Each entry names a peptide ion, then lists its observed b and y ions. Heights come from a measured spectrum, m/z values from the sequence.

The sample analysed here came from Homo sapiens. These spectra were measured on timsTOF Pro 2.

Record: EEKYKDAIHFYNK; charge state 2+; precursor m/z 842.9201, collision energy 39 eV
424.219 ... 72 [y3]
550.251 ... 23 [b4]
571.287 ... 87 [y4]
678.346 ... 37 [b5]
708.346 ... 100 [y5]
793.373 ... 66 [b6]
821.430 ... 43 [y6]
864.410 ... 49 [b7]
892.468 ... 39 [y7]
1007.495 ... 54 [y8]
1114.553 ... 23 [b9]
1135.589 ... 43 [y9]
1261.621 ... 36 [b10]
1298.653 ... 24 [y10]
1424.684 ... 15 [b11]

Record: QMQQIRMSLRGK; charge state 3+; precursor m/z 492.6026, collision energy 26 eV
260.106 ... 20 [b2]
388.165 ... 11 [b3]
424.250 ... 52 [y7++]
473.319 ... 13 [y4]
480.792 ... 38 [y8++]
516.224 ... 7 [b4]
544.821 ... 100 [y9++]
560.352 ... 7 [y5]
608.851 ... 99 [y10++]
665.348 ... 20 [b11++]
674.371 ... 67 [y11++]
691.392 ... 38 [y6]

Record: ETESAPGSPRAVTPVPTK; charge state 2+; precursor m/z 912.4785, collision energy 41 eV
345.213 ... 52 [y3]
541.334 ... 77 [y5]
759.316 ... 55 [b8]
1283.623 ... 100 [b13]
1306.748 ... 43 [y13]
1479.744 ... 48 [b15]

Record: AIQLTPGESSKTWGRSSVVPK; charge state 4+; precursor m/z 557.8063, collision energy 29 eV
558.812 ... 61 [y10++]
607.325 ... 23 [b12++]
616.366 ... 30 [y6]
681.393 ... 9 [b7]
709.891 ... 100 [y13++]
728.875 ... 40 [b14++]
810.436 ... 42 [b8]
897.468 ... 56 [b9]
901.973 ... 15 [y17++]

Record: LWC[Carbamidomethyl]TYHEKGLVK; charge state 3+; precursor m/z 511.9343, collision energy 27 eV
246.181 ... 12 [y2]
300.171 ... 12 [b2]
405.745 ... 25 [y7++]
416.287 ... 20 [y4]
431.189 ... 20 [b6++]
460.201 ... 14 [b3]
487.277 ... 2 [y8++]
537.801 ... 32 [y9++]
544.382 ... 34 [y5]
588.269 ... 15 [b9++]
617.816 ... 100 [y10++]
673.424 ... 12 [y6]
694.345 ... 18 [b11++]
710.856 ... 64 [y11++]
810.483 ... 50 [y7]
973.547 ... 6 [y8]
1074.594 ... 14 [y9]
1175.530 ... 11 [b9]
1234.625 ... 8 [y10]

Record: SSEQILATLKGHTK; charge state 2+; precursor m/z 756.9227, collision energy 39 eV
248.160 ... 43 [y2]
304.114 ... 20 [b3]
385.219 ... 55 [y3]
432.173 ... 93 [b4]
442.241 ... 63 [y4]
545.257 ... 88 [b5]
570.336 ... 21 [y5]
658.341 ... 41 [b6]
683.420 ... 46 [y6]
729.378 ... 43 [b7]
784.468 ... 71 [y7]
830.425 ... 40 [b8]
855.505 ... 100 [y8]
968.589 ... 67 [y9]
1081.673 ... 45 [y10]
1128.626 ... 38 [b11]
1265.685 ... 46 [b12]
1366.733 ... 26 [b13]

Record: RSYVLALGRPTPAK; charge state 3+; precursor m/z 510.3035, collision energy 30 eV
315.203 ... 28 [y3]
407.204 ... 68 [b3]
420.259 ... 59 [y8++]
506.272 ... 52 [b4]
508.804 ... 20 [b9++]
513.303 ... 46 [y5]
607.854 ... 100 [b11++]
619.356 ... 47 [b5]
669.404 ... 64 [y6]
690.393 ... 37 [b6]
691.899 ... 84 [b13++]
726.426 ... 30 [y7]
803.477 ... 41 [b7]
839.510 ... 36 [y8]
910.547 ... 45 [y9]

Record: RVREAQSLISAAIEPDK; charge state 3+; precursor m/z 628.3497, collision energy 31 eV
262.140 ... 45 [y2]
359.193 ... 29 [y3]
370.712 ... 33 [b6++]
414.228 ... 63 [b7++]
488.235 ... 39 [y4]
570.828 ... 54 [b10++]
606.346 ... 59 [b11++]
641.865 ... 100 [b12++]
698.407 ... 36 [b13++]
743.393 ... 52 [y7]
762.928 ... 46 [b14++]
814.436 ... 22 [y15++]
868.968 ... 45 [b16++]
943.509 ... 24 [y9]

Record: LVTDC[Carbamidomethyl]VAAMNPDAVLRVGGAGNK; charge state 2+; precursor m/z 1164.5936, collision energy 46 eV
830.408 ... 89 [b8]
871.511 ... 100 [y9]
970.579 ... 54 [y10]
1041.616 ... 56 [y11]
1253.696 ... 61 [y13]
1287.571 ... 65 [b12]

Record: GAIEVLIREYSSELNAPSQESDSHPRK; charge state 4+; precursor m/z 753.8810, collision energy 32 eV
371.193 ... 20 [b4]
400.267 ... 28 [y3]
426.769 ... 6 [b8++]
470.261 ... 32 [b5]
491.290 ... 46 [b9++]
537.326 ... 23 [y4]
572.822 ... 12 [b10++]
583.345 ... 38 [b6]
616.338 ... 14 [b11++]
624.358 ... 12 [y5]
634.305 ... 100 [y11++]
669.823 ... 57 [y12++]
696.429 ... 21 [b7]
724.375 ... 25 [b13++]
726.845 ... 50 [y13++]
780.917 ... 42 [b14++]
783.387 ... 28 [y14++]
826.417 ... 26 [y7]
847.908 ... 38 [y15++]
852.530 ... 19 [b8]
873.457 ... 30 [b16++]
891.424 ... 30 [y16++]
934.940 ... 70 [y17++]
981.573 ... 11 [b9]
1016.472 ... 28 [y18++]
1080.993 ... 23 [y19++]
1144.636 ... 17 [b10]
1170.550 ... 3 [y10]
1231.668 ... 33 [b11]
1267.603 ... 16 [y11]
1318.700 ... 25 [b12]
1321.662 ... 9 [y23++]
1447.743 ... 6 [b13]

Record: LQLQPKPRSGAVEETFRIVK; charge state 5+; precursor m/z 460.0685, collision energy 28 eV
382.245 ... 84 [y6++]
515.366 ... 62 [y4]
553.327 ... 89 [b10++]
588.846 ... 92 [b11++]
662.435 ... 59 [y5]
702.902 ... 86 [b13++]
763.482 ... 47 [y6]
794.944 ... 66 [y14++]
805.493 ... 54 [b7]
858.991 ... 100 [y15++]
892.525 ... 64 [y7]
907.518 ... 89 [y16++]
1021.568 ... 38 [y8]
1176.685 ... 7 [b11]

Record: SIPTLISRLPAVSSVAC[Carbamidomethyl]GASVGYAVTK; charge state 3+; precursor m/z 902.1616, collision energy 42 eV
347.229 ... 34 [y3]
399.224 ... 36 [b4]
418.266 ... 46 [y4]
434.766 ... 38 [b8++]
512.308 ... 22 [b5]
556.774 ... 28 [y11++]
575.353 ... 32 [b11++]
581.329 ... 16 [y5]
592.292 ... 44 [y12++]
624.887 ... 47 [b12++]
625.392 ... 44 [b6]
638.351 ... 27 [y6]
641.827 ... 44 [y13++]
668.403 ... 30 [b13++]
711.919 ... 3 [b14++]
712.424 ... 25 [b7]
737.419 ... 63 [y7]
761.454 ... 54 [b15++]
796.972 ... 48 [b16++]
824.451 ... 100 [y8]
862.438 ... 37 [y18++]
868.525 ... 83 [b8]
876.987 ... 39 [b17++]
895.488 ... 47 [y9]
918.980 ... 26 [y19++]
952.510 ... 67 [y10]
981.609 ... 34 [b9]
1040.546 ... 37 [y21++]
1062.578 ... 42 [b22++]
1112.541 ... 24 [y11]
1149.699 ... 24 [b11]
1153.630 ... 28 [y23++]
1179.628 ... 34 [b24++]
1183.578 ... 82 [y12]
1204.154 ... 33 [y24++]
1229.162 ... 44 [b25++]
1248.767 ... 35 [b12]
1252.681 ... 43 [y25++]
1282.646 ... 28 [y13]
1335.799 ... 11 [b13]
1422.832 ... 6 [b14]
1456.710 ... 14 [y15]
1521.900 ... 19 [b15]